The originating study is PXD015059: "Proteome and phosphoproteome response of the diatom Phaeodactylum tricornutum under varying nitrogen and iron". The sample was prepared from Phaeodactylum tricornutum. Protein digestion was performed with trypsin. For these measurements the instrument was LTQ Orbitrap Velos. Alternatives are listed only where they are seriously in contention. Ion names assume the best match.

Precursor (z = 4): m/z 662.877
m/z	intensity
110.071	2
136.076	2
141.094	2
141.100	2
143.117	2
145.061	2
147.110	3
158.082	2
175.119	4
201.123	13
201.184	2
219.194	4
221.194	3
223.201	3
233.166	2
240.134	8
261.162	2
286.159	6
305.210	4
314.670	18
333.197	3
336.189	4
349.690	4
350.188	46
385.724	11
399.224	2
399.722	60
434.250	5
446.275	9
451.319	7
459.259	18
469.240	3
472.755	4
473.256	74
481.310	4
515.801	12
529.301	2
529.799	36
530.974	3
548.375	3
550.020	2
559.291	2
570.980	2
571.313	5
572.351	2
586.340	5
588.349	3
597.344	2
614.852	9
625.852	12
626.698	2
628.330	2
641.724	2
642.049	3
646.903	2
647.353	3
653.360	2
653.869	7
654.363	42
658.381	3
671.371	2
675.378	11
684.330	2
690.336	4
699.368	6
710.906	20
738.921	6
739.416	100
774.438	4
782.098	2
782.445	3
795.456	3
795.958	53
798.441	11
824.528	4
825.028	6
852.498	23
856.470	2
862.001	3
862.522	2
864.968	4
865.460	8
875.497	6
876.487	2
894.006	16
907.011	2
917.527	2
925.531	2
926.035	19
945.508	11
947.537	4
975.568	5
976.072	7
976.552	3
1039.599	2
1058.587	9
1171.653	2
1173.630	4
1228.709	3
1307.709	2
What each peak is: y1 175.119, y4 446.275, y6 690.336, y8^2 597.344, y9^2 625.852, y10 1307.709, y10^2 654.363, y11^2 710.906, y12^2 739.416, y13^2 795.958, y13^3 530.974, y14^2 852.498, y15^2 926.035, y16^2 975.568, y18^2 1039.599, b1 434.250, b2 571.313, b2^2 286.159, b3 628.330, b3^2 314.670, b4 699.368, b4^2 350.188, b5 798.441, b5^2 399.722, b6 945.508, b6^2 473.256, b7 1058.587, b7^2 529.799, b8^2 586.340, b9 1228.709, b9^2 614.852, y15-17^2 917.527, precursor-18^4 658.381, immonium H 110.071, whole tag 305.210, y16^2 isotope 976.072
Sequences that fit:
- (+304.21)-EHGAVFLIGIGGAK(+304.21)EDGTLR, probability 99%
Chemical formula: C104[13C]14H194N32[15N]2O34
Explained intensity: 71%
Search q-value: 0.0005
Protein match: Aminoacyl-transfer RNA synthetases class-II family profile domain-containing protein (PHATRDRAFT_44902, B7FW24)
Protein positions: 218-237
Organism: Phaeodactylum tricornutum
Precursor neutral mass: 2647.479 Da
Stretches of unproven order: A13-K14, E15-D16, G17-L19